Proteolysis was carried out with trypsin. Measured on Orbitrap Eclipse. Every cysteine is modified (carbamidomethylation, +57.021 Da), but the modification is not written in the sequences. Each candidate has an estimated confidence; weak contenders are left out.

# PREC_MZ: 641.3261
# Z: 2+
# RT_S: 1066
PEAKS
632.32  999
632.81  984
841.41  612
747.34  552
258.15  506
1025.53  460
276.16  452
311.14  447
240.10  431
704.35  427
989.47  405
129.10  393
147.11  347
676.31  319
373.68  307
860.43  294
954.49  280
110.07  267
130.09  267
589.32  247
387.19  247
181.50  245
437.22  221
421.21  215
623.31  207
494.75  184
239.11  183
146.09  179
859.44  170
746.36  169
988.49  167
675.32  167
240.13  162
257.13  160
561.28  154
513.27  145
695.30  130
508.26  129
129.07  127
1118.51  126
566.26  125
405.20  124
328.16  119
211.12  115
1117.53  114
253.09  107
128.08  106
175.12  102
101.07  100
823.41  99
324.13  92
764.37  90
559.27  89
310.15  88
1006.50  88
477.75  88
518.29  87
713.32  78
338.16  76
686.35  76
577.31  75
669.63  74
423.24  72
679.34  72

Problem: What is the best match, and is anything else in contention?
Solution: QQALHDAIEEK, near certain

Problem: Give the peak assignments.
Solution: 101.07 -> a(1); 110.07 -> imm H; 129.10 -> y(1)-H2O; 130.09 -> y(1)-NH3; 147.11 -> y(1); 239.11 -> b(2)-H2O; 240.10 -> b(2)-NH3; 253.09 -> internal-HD; 257.13 -> b(2); 258.15 -> y(2)-H2O; 276.16 -> y(2); 310.15 -> b(3)-H2O; 311.14 -> b(3)-NH3; 324.13 -> internal-HDA; 328.16 -> b(3); 338.16 -> b(6)-H2O(2+); 373.68 -> b(7)-H2O(2+); 387.19 -> y(3)-H2O; 405.20 -> y(3); 421.21 -> y(7)(2+); 423.24 -> b(4)-H2O; 437.22 -> internal-ALHD; 477.75 -> y(8)(2+); 494.75 -> b(9)-H2O(2+); 513.27 -> y(9)(2+); 518.29 -> y(4); 559.27 -> b(10)-H2O(2+); 561.28 -> b(5)-NH3; 589.32 -> y(5); 632.32 -> p-H2O(2+); 632.81 -> p-NH3(2+); 675.32 -> b(6)-H2O; 676.31 -> b(6)-NH3; 704.35 -> y(6); 746.36 -> b(7)-H2O; 747.34 -> b(7)-NH3; 764.37 -> b(7); 823.41 -> y(7)-H2O; 841.41 -> y(7); 859.44 -> b(8)-H2O; 860.43 -> b(8)-NH3; 954.49 -> y(8); 988.49 -> b(9)-H2O; 989.47 -> b(9)-NH3; 1006.50 -> b(9); 1025.53 -> y(9); 1117.53 -> b(10)-H2O; 1118.51 -> b(10)-NH3

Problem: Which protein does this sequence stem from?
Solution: glycine--tRNA ligase (TGME49_256990, S8GBM3), residues 551 to 561.

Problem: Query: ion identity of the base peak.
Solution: The signal at m/z 632.32 corresponds to p-H2O(2+), namely the whole peptide after loss of water.